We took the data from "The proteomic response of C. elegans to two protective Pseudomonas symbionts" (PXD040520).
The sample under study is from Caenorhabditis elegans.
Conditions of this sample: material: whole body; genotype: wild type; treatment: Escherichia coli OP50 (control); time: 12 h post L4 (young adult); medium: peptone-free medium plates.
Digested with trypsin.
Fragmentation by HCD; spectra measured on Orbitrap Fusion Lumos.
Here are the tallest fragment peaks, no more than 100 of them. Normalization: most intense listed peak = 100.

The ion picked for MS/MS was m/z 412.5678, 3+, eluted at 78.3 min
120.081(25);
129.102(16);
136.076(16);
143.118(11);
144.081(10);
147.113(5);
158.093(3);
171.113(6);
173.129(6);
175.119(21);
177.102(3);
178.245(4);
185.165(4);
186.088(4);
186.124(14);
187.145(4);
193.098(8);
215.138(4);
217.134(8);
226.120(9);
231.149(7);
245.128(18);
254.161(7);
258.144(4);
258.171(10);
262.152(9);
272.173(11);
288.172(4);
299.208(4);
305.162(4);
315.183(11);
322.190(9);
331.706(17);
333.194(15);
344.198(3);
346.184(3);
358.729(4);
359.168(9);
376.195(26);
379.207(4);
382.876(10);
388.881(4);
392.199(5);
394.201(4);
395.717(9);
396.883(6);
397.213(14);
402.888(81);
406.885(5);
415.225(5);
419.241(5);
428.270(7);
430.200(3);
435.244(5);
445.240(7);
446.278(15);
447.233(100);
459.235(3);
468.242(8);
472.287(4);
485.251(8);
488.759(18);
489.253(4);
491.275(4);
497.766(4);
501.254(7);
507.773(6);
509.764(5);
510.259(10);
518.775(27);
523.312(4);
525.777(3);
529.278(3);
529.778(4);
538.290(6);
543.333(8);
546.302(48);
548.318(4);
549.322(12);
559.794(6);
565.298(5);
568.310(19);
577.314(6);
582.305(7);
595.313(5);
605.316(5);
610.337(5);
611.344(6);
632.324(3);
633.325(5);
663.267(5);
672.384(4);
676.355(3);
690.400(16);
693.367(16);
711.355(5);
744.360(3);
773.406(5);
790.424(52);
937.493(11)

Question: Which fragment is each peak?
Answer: y1 (175.119), y2 (262.152), y3 (376.195), y4 (447.233), y5 (546.302), y6 (693.367), y7 (790.424), y7++ (395.717), y8 (937.493), b2 (171.113), b3 (299.208), b4 (446.278), b5 (543.333), b5++ (272.173), b6 (690.400), y1-NH3 (158.093), y2-NH3 (245.128), y3-NH3 (359.168), y5-NH3 (529.278), b4-H2O (428.270), b6-H2O (672.384), a2 (143.118), internal AN (186.088), internal GK (186.124), internal GKF (333.194), internal PFV (344.198), internal FPF (392.199), immonium F (120.081)

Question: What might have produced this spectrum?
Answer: IGKFPFVANSR
Chance of being right: 99%

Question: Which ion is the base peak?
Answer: That peak, m/z 447.233, is y4: the last 4 residues (ANSR), charge 1+.

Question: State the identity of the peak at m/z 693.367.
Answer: At m/z 693.367: y6, corresponding to the last 6 residues (FVANSR), charge 1+.

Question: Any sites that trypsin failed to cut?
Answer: Cleavage was missed after K3, for a total of 1.